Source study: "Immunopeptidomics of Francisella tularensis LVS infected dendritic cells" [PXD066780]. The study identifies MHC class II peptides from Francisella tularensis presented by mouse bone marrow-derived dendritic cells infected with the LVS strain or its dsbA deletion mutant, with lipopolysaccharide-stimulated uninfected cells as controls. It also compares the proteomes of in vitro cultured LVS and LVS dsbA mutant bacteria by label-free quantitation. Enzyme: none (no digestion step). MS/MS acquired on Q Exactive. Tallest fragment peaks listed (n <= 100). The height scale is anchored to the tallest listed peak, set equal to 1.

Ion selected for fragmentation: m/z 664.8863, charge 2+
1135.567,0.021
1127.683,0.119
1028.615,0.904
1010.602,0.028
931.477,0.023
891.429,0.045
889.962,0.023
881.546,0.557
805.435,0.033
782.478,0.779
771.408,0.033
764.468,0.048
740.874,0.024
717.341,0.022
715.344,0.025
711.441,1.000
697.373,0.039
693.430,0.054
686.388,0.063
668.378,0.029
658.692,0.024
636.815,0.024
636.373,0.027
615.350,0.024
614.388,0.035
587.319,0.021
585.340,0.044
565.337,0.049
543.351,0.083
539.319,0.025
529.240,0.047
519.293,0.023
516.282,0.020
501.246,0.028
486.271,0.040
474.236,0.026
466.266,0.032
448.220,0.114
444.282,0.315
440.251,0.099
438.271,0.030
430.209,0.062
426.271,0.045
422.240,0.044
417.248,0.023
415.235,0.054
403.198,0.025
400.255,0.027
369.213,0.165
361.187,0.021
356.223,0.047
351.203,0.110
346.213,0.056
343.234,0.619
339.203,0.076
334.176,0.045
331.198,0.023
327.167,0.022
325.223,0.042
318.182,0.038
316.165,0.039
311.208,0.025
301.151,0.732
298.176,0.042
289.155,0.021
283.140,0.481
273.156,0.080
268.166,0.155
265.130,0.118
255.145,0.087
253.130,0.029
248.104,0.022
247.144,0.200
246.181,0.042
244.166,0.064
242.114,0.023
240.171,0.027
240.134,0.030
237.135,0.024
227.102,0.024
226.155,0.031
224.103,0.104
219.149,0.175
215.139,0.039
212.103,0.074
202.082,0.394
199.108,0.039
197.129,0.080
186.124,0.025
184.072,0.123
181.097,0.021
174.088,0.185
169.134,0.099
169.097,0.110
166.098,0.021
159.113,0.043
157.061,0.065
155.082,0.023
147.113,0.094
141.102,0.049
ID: NSVFVAPAVTPVK [confident, 99%]
PTMs: none | From protein: Cyclic GMP-AMP phosphodiesterase SMPDL3A (Smpdl3a, P70158) | Location: 308-320 | Observed mass: 1327.758 Da | Order taken from the database: N1-S2
Assignments:
m/z 711.441: y_7+
m/z 1028.615: y_10+
m/z 782.478: y_8+
m/z 301.151: b_3+
m/z 343.234: y_3+
m/z 881.546: y_9+
m/z 283.140: b_3-H2O+
m/z 202.082: b_2+
m/z 444.282: y_4+
m/z 247.144: internal VF
m/z 174.088: a_2+
m/z 219.149: internal VF-CO
m/z 369.213: internal PAVT
m/z 268.166: internal VAP
m/z 184.072: b_2-H2O+
m/z 1127.683: y_11+
m/z 448.220: b_4+
m/z 169.097: internal AP
m/z 169.134: internal PV-CO
m/z 147.113: y_1+
m/z 543.351: y_5+
m/z 197.129: internal PV
m/z 273.156: a_3+
m/z 339.203: internal VAPA
m/z 430.209: b_4-H2O+
m/z 346.213: internal VFV
m/z 693.430: y_7-H2O+
m/z 415.235: internal FVAP
m/z 141.102: internal AP-CO
m/z 565.337: internal PAVTPV
m/z 764.468: y_8-H2O+
m/z 356.223: y_7++
m/z 426.271: y_4-H2O+
m/z 334.176: internal SVF
m/z 298.176: internal VTP
m/z 246.181: y_2+
m/z 325.223: y_3-H2O+
m/z 316.165: internal SVF-H2O
m/z 697.373: b_7-H2O+
m/z 199.108: internal TP
m/z 318.182: internal FVA
m/z 614.388: y_6+
m/z 466.266: internal PAVTP
m/z 240.134: internal APA
m/z 1010.602: y_10-H2O+
m/z 417.248: internal VFVA
m/z 181.097: internal TP-H2O